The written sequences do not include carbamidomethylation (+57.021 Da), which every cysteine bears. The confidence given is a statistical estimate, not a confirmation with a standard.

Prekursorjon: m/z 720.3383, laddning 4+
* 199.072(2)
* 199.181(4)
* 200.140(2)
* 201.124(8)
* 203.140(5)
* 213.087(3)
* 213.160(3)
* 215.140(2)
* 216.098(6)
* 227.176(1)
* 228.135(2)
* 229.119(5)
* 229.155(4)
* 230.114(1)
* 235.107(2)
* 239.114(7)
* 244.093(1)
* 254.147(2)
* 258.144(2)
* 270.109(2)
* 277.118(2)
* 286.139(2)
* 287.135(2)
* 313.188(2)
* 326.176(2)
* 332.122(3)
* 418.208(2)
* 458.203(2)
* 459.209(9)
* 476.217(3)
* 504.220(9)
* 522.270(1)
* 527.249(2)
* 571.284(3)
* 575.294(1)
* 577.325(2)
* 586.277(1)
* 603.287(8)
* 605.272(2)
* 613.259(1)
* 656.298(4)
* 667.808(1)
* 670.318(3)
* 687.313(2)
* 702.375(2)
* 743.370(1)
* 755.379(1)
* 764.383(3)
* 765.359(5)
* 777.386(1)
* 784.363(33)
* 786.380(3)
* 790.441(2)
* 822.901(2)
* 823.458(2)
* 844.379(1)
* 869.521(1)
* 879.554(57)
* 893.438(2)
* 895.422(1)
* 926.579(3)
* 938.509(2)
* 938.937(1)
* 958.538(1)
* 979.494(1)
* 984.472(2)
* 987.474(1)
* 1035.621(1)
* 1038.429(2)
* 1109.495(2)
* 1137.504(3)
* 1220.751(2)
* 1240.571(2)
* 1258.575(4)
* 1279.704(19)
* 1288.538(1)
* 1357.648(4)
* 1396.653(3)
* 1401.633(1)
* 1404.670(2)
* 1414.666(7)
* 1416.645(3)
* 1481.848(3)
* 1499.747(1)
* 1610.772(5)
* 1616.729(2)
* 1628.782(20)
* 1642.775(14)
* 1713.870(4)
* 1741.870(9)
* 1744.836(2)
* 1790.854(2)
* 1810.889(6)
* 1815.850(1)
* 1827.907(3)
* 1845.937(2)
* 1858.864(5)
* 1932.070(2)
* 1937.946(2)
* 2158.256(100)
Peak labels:
m/z 239.114: b2
m/z 586.277: b11++
m/z 656.298: b6
m/z 670.318: b13-H2O++
m/z 755.379: b15-H2O++
m/z 764.383: b15++
m/z 895.422: b17++
m/z 938.937: b18++
m/z 984.472: y9-H2O
m/z 1240.571: b12-H2O
m/z 1258.575: b12
m/z 1357.648: b13
m/z 1396.653: b14-H2O
m/z 1414.666: b14
m/z 1642.775: b16
m/z 1790.854: y17-H2O
m/z 1858.864: b18-H2O
Peptide matches:
1. THSDSKPYGPTSVGLDFSLPGMEHVYG [90%]
Modified residues: none; Chemical formula: C128H188N32O42S; Calculated mass: 2877.3280 Da; Precursor error: -1.3 ppm; Intensity explained: 13%; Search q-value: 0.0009; Source protein: Neutral alpha-glucosidase AB (Ganab, Q8BHN3); Peptide ends: one end was not made by the enzyme

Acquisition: The sample under study is from Mus musculus. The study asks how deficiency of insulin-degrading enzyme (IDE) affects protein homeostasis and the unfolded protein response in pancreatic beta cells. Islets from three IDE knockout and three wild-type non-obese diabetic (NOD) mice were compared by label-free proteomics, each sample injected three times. Sample details: strain: NOD; material: pancreatic islets. Proteins were proteolysed with trypsin. Analysis was carried out on timsTOF. These are deconvoluted peaks, so an ion of higher charge, the precursor included, can appear at its 1+ m/z.